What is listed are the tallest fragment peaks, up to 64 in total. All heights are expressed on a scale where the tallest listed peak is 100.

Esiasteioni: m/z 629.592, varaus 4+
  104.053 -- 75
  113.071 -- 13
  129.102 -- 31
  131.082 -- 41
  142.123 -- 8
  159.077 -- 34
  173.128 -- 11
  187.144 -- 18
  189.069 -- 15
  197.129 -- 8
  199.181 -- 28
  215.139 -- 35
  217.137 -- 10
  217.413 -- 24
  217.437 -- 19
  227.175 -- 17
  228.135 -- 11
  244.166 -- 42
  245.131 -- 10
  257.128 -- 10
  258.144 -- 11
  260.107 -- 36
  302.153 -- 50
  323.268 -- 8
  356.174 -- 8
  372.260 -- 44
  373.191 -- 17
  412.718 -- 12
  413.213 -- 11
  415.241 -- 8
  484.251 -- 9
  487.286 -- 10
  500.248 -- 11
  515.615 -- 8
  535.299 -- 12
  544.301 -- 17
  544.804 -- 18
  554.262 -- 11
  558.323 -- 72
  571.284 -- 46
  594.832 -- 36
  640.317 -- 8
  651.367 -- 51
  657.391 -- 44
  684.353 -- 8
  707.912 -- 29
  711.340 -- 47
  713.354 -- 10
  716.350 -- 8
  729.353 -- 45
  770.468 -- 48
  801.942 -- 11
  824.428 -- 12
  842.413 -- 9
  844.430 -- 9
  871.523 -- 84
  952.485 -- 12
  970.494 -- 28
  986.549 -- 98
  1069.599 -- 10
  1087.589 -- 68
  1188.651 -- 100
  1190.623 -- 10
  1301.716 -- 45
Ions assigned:
244.166  y2
372.260  y3
487.286  y4
558.323  y5
657.391  y6
770.468  y7
871.523  y8
986.549  y9
1087.589  y10
544.301  y10²⁺
1188.651  y11
594.832  y11²⁺
1301.716  y12
651.367  y12²⁺
707.912  y13²⁺
801.942  y15²⁺
159.077  b2
258.144  b3
500.248  b5
571.284  b6
729.353  b8
970.494  b11
129.102  y1-H2O
1069.599  y10-H2O
535.299  y10-H2O²⁺
554.262  b6-NH3
711.340  b8-H2O
824.428  b9-H2O
952.485  b11-H2O
131.082  a2
187.144  int. LT-CO
189.069  int. GM
197.129  int. LT-H2O
199.181  int. IL-CO
215.139  int. LT
217.137  int. MI-CO
227.175  int. IL
228.135  int. VQ
245.131  int. MI
260.107  int. AGM
302.153  int. GMI
373.191  int. IAGM
413.213  int. AVQN
104.053  imm M
544.804  y10²⁺ isotope
Peptide: SAVQNAASIAGMILTTN(+0.98)TLVADKPK
Reliability: 0.99
Other contenders: none
Formula: C108H187N29O37S; Monoisotopic mass: 2514.3363 Da; Bond coverage: 19 of 24; Protein: Chaperonin GroEL (groEL, A0A2R4VY94); Protein positions: 500-524; Neutral mass: 2514.339 Da; Residues the ladder does not order: S1-A2, Q4-N5, A7-S8, I9-A10, P24-K25

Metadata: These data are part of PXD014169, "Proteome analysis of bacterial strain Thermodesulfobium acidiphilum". The biological material was derived from Thermodesulfobium acidiphilum. Sample conditions: run type: fraction series; strain: 3127-1; material: cells; extract: tryptic peptides, SCX fractionated. Protein digestion was performed with trypsin. Tandem mass spectra were obtained on Q Exactive by means of HCD fragmentation.